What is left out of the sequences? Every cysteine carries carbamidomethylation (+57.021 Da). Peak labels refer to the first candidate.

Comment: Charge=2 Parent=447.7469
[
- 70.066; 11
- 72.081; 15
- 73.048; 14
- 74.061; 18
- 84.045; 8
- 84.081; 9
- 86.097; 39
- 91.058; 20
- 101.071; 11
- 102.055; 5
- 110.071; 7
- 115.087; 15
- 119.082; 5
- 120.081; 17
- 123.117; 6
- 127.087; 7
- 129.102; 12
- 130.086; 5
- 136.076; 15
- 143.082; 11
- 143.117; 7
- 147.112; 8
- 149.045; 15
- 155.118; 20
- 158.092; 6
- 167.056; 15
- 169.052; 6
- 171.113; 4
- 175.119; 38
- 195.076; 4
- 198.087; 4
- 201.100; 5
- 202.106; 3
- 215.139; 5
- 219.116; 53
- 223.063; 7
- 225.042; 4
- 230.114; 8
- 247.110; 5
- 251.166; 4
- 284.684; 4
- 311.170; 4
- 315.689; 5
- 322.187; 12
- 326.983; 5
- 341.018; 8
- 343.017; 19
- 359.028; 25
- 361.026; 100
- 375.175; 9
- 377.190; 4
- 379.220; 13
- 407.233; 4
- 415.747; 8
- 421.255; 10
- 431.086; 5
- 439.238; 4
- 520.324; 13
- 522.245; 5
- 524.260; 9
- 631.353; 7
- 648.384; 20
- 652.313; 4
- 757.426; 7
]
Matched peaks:
72.081	immonium V
84.045	immonium Q-NH3
101.071	immonium Q
120.081	immonium F
158.092	y1-NH3
175.119	y1
219.116	a2
247.110	b2
311.170	b3-CH4SO
322.187	y2
415.747	prec-CH4SO²⁺
421.255	y3
439.238	prec-NH3²⁺
520.324	y4
631.353	y5-NH3
648.384	y5
Match: M[Oxidation]VQVVFR
Chance of being right: 99%
Modified residues: oxidation on M1 | Molecular formula: C40H67N11O10S | Cleavages seen: 5 of 6 | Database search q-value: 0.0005 | Protein's organism: Mus musculus | Order not shown by the fragments: M1-V2

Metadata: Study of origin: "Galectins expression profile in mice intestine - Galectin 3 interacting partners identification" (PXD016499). The sample analysed here came from Mus musculus. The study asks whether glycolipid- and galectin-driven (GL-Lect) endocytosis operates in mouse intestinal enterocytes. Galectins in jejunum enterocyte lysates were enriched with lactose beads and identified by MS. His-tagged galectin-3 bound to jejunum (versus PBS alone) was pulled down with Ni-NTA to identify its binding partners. Sample conditions: strain: C57BL/6; material: jejunum enterocytes. Digestion: trypsin. Frag. method: HCD.